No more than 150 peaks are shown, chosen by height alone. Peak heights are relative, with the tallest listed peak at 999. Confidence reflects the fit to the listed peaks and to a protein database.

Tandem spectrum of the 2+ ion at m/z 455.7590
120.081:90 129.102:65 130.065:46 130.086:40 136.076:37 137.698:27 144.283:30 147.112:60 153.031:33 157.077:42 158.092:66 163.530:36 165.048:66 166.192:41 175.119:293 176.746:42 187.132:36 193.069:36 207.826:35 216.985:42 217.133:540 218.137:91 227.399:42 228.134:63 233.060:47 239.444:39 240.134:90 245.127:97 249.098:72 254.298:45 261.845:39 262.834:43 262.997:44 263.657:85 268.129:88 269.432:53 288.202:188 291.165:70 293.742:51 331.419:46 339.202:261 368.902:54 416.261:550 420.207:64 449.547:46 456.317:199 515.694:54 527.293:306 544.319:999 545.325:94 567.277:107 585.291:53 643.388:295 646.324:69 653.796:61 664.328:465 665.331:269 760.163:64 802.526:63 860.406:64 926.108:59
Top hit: [Gln->pyro-Glu]-QGVVQQIR [confident, 99%]
Matched intensity: 42%
Bond coverage: 5 of 7
Protein match: H-NS histone family protein (THSYN_07595, A0A2K8U5J4)
Position in protein: 38-45
Species: Candidatus Thiodictyon
Measured neutral mass: 909.503 Da
Residues whose order the peaks leave open: Q1-V3
Marked peaks:
| m/z | ion |
|---|---|
| 175.119 | y1+ |
| 288.202 | y2+ |
| 416.261 | y3+ |
| 544.319 | y4+ |
| 643.388 | y5+ |
| 268.129 | b3+ |
| 158.092 | y1-NH3+ |
| 527.293 | y4-NH3+ |
| 240.134 | a3+ |
| 228.134 | int VQ |
| 545.325 | y4+ iso1 |

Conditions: This sample is of Candidatus Thiodictyon syntrophicum str. Cad16 origin. Recorded for this sample: strain: Cad16T; genome: GCA_002813775.1; material: cells from in situ dialysis bag culture; medium: autotrophic Pfennig's medium II; setting: Lake Cadagno chemocline, in situ. Proteins were proteolysed with trypsin. Note that the data were acquired on Q Exactive with HCD fragmentation.